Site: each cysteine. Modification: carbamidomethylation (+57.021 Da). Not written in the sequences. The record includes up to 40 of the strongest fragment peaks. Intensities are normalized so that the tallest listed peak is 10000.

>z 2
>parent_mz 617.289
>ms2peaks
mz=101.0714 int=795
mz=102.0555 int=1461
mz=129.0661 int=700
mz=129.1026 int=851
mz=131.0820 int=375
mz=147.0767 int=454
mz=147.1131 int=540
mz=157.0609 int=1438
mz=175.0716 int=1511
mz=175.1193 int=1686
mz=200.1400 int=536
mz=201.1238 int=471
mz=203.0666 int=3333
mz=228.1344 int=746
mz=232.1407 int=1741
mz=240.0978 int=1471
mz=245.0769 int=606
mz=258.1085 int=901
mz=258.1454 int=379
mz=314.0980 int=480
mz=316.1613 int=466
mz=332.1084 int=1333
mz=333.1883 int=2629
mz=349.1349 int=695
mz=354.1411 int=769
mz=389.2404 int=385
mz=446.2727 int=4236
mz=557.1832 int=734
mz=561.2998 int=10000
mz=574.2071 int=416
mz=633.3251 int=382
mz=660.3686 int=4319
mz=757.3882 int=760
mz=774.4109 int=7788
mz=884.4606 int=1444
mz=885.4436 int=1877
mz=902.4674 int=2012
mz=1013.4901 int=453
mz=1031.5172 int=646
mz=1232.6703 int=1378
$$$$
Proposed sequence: SDEQNVDLTGR
ID confidence: 99%
Not ruled out: none found
PTMs: none
Molecular formula: C48H80N16O22
Theoretical neutral mass: 1232.5633 Da
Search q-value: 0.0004
Protein: DM10 domain-containing protein (Tb11.47.0006, Q387A9)
Precursor neutral mass: 1232.563 Da
Residues the ladder does not order: S1-D2
Peak annotations: y_5 at 561.2998 | y_7 at 774.4109 | y_6 at 660.3686 | y_4 at 446.2727 | b_2 at 203.0666 | y_3 at 333.1883 | y_8 at 902.4674 | y_8-NH3 at 885.4436 | y_2 at 232.1407 | y_1 at 175.1193 | a_2 at 175.0716 | int EQ-H2O at 240.0978 | imm. E at 102.0555 | y_8-H2O at 884.4606 | b_3 at 332.1084 | int EQ at 258.1085 | imm. Q at 101.0714 | y_7-NH3 at 757.3882 | b_5-NH3 at 557.1832 | y_9 at 1031.5172 | int DE at 245.0769 | b_3-H2O at 314.0980 | y_3-NH3 at 316.1613 | b_5 at 574.2071

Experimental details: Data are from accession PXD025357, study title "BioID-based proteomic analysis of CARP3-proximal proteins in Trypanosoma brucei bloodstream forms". Sample: Trypanosoma brucei. Sample details: material: cells; time: bloodstream form. Proteins were subjected to digestion with trypsin. Acquisition was done on Q Exactive. Charge deconvolution was applied to those fragments whose charge was readable.